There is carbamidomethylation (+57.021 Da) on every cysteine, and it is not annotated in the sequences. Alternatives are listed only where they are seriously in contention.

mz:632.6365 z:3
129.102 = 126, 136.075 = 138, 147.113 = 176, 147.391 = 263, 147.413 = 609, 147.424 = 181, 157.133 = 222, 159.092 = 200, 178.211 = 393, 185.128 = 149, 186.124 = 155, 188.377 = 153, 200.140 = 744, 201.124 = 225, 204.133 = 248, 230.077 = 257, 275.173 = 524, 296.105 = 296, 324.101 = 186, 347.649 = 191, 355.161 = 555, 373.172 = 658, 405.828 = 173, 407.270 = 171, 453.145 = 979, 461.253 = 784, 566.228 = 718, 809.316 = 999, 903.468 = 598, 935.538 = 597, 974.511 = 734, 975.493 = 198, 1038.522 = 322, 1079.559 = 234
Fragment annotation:
147.113 → y1 +K
204.133 → y2 +G
275.173 → y3 +A
461.253 → y4 +W
903.468 → y8
974.511 → y9 +A
324.101 → b2 +CY
453.145 → b3 +E
566.228 → b4 +I
809.316 → b6 +QD
129.102 → y1-H2O
186.124 → y2-H2O
296.105 → a2
157.133 → IA-CO internal
185.128 → IA internal
136.075 → immonium Y
159.092 → immonium W
Possible sequences:
1) CYEIQDIATNQVWAGK, probability 99%
Monoisotopic mass: 1894.8883 Da; Mass error: -0.4 ppm; Cleavages seen: 10 of 15; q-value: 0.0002; Observed mass: 1894.888 Da

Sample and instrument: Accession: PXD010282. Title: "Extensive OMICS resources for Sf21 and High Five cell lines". Organisms in this study: Spodoptera frugiperda and Trichoplusia ni. Sample details: strain: High Five; material: cells; extract: tryptic peptides, high pH reversed-phase prefractionated; method: MaxQuant Andromeda peak list, HCD FTMS. Digestion: trypsin. The peak lists were processed by MaxQuant, which moves fragments of known charge to their 1+ m/z.